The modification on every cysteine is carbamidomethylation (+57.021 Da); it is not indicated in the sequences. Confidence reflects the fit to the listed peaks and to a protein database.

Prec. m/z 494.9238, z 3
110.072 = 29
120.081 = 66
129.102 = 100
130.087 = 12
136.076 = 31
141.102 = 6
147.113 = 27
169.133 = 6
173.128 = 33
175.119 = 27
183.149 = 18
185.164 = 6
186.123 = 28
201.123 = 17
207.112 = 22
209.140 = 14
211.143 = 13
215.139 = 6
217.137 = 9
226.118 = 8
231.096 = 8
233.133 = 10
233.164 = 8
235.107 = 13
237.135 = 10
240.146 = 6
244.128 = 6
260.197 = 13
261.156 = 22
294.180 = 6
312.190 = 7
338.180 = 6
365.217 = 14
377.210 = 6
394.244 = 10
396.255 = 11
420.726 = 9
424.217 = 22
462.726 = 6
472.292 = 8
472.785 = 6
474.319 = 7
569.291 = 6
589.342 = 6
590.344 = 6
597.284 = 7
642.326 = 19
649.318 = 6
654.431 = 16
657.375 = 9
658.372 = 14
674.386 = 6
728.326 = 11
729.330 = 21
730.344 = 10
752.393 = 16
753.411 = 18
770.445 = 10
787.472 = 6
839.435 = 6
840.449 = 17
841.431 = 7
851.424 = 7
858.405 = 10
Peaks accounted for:
mz,ion
129.102,y1-H2O+
120.081,imm. F
136.076,imm. Y
186.123,b2+
147.113,y1+
261.156,y2+
424.217,y3+
642.326,y5+
130.087,y1-NH3+
396.255,b4+
858.405,y7+
841.431,b8+
312.190,int(PLT)
569.291,int(PLTQE)
244.128,y2-NH3+
649.318,y11++
294.180,int(PLT-H2O)
First choice: GKPLTQESFAYNK (firm, 99%)
Modifications: none | Calculated monoisotopic mass: 1481.7514 Da | Precursor mass error: -1.3 ppm | Intensity explained: 42% | Bond coverage: 7 of 12 | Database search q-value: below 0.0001 | Taxon: Nasonia vitripennis | Order not fixed by the main ion series: G1-K2, P3-L4, T5-Q6, E7-S8, F9-A10

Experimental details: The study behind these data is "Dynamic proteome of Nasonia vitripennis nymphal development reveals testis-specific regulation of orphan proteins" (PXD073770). The sample was sourced from Nasonia vitripennis. Proteolysis: trypsin. Instrument: Q Exactive HF.